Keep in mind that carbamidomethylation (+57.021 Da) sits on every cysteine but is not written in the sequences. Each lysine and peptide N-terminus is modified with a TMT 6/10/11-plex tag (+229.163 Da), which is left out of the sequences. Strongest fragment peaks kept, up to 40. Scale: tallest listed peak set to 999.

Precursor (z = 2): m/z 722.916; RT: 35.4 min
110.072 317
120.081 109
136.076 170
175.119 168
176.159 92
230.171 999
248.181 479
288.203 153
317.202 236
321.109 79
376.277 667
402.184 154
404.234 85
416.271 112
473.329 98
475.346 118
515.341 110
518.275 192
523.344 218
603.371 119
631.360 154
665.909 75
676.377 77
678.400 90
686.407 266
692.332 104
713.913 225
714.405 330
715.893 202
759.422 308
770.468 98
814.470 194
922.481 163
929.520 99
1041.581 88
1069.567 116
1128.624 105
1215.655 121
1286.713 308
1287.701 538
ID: SSNLQYFK - 99%
PTMs: only the fixed ones
Matched intensity: 55%
Neutral mass: 1443.817 Da
Residues the ladder does not order: none
Peak labels:
110.072 317 unassigned
120.081 109 immonium F
136.076 170 immonium Y
175.119 168 unassigned
176.159 92 unassigned
230.171 999 intact tag
248.181 479 unassigned
288.203 153 unassigned
317.202 236 b1
321.109 79 unassigned
376.277 667 y1
402.184 154 unassigned
404.234 85 b2
416.271 112 unassigned
473.329 98 unassigned
475.346 118 unassigned
515.341 110 unassigned
518.275 192 b3
523.344 218 y2
603.371 119 unassigned
631.360 154 b4
665.909 75 unassigned
676.377 77 unassigned
678.400 90 unassigned
686.407 266 y3
692.332 104 unassigned
713.913 225 precursor-H2O²⁺
714.405 330 precursor-NH3²⁺
715.893 202 unassigned
759.422 308 b5
770.468 98 unassigned
814.470 194 y4
922.481 163 b6
929.520 99 unassigned
1041.581 88 y6
1069.567 116 b7
1128.624 105 y7
1215.655 121 unassigned
1286.713 308 unassigned
1287.701 538 unassigned

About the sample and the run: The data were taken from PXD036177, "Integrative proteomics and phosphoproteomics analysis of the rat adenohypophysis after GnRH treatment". Sample: Rattus norvegicus. Sample details: material: adenohypophysis; multiplexed conditions: negative control and GnRH (gonadorelin) treated. The digesting enzyme was trypsin. The instrument was Q Exactive HF, and the fragmentation method was HCD.